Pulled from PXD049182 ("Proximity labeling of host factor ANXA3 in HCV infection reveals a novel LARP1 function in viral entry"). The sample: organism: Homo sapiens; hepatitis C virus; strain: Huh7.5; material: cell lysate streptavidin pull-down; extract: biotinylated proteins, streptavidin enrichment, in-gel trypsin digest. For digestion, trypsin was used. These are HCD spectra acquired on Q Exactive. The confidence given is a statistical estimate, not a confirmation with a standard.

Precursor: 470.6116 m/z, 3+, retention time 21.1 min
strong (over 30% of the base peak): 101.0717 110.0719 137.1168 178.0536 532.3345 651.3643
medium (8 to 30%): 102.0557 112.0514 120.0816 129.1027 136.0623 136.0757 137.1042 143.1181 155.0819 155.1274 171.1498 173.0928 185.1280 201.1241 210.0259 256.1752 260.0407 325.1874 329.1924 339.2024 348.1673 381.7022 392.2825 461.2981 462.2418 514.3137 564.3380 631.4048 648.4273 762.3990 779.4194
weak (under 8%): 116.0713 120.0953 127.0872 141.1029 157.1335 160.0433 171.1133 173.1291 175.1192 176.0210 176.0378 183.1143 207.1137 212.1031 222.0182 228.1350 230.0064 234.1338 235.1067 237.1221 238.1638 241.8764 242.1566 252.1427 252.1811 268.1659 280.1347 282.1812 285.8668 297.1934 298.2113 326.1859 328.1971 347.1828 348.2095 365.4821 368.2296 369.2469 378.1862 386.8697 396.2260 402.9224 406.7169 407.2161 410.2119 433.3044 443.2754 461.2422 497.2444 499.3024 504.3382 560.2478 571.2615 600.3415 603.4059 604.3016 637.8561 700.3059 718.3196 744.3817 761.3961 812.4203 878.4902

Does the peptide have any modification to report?
Reportable modification: yes; a heavy SILAC label on K1, a heavy SILAC label on K12 and a heavy SILAC label on K14.

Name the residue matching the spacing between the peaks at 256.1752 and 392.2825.
Observed 136.1073, residue mass 136.1092, matched to lysine (K) with a heavy SILAC label.

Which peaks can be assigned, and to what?
y1 = 155.1274; y2 = 256.1752; y3 = 392.2825; y5 = 564.3380; y6 = 651.3643; y6++ = 326.1859; y7 = 779.4194; y8 = 878.4902; b4 = 348.2095; b5 = 461.2981; b6 = 532.3345; b7 = 631.4048; y1-H2O = 137.1168; y2-H2O = 238.1638; y7-NH3 = 762.3990; y7-NH3++ = 381.7022; y12-NH3++ = 600.3415; b6-H2O = 514.3137; a5 = 433.3044; a6 = 504.3382; a7 = 603.4059; int. GPG = 212.1031; int. PGL = 268.1659; int. GPGL = 325.1874; int. PGLA = 339.2024; int. GDK[Label:13C(6)15N(2)]T = 410.2119; Imm-Q = 101.0717

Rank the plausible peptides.
1. K[Label:13C(6)15N(2)]GPGLAVQSGDK[Label:13C(6)15N(2)]TK[Label:13C(6)15N(2)] | near certain

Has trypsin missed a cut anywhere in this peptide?
None were missed.

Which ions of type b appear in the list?
b4, b5, b6 and b7.